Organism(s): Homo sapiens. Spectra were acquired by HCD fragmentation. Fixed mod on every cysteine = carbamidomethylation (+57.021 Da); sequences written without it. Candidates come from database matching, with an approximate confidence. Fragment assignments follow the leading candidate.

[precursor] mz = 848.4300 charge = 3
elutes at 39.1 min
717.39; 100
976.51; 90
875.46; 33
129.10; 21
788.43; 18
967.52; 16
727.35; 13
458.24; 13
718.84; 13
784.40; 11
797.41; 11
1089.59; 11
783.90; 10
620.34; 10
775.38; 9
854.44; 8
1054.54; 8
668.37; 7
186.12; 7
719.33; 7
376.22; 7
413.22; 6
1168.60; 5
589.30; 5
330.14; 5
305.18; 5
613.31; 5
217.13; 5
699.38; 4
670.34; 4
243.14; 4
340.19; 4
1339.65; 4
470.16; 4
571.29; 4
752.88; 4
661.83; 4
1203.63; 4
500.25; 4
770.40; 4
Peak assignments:
305.18 y3 +SAK
376.22 y4 +A
620.34 y6 +PF
717.39 y7 +P
788.43 y8 +A
875.46 y9 +S
976.51 y10 +T
1089.59 y11 +I
1203.63 y12 +N
330.14 b5
458.24 b6 +K
668.37 b8 +PL
797.41 b9 +E
854.44 b10 +G
967.52 b11 +L
1054.54 b12 +S
1168.60 b13 +N
613.31 b14 2+ +G
1339.65 b15 +N
670.34 b15 2+
727.35 b16 2+ +N
783.90 b17 2+ +I
129.10 y1-H2O
699.38 y7-H2O
661.83 b15-NH3 2+
718.84 b16-NH3 2+
775.38 b17-NH3 2+
186.12 internal GK
243.14 internal GGK
340.19 internal PLE
413.22 internal APPF
500.25 internal PPFAS
571.29 internal PPFASA
784.40 b17 2+ M+1
Best candidate: SGAGGKPLEGLSNGNNITSAPPFASAK via the M+1 peak 0.85 / something else 0.15
Modifications: none; Calculated mass: 2541.2823 Da; Matched intensity: 94%; Source protein: Nuclear pore complex protein Nup50 (NUP50, Q9UKX7); Species: Homo sapiens; Precursor neutral mass: 2542.268 Da (M+1 peak); Stretches of unproven order: S1-G5, P7-L8, P22-F23, S25-K27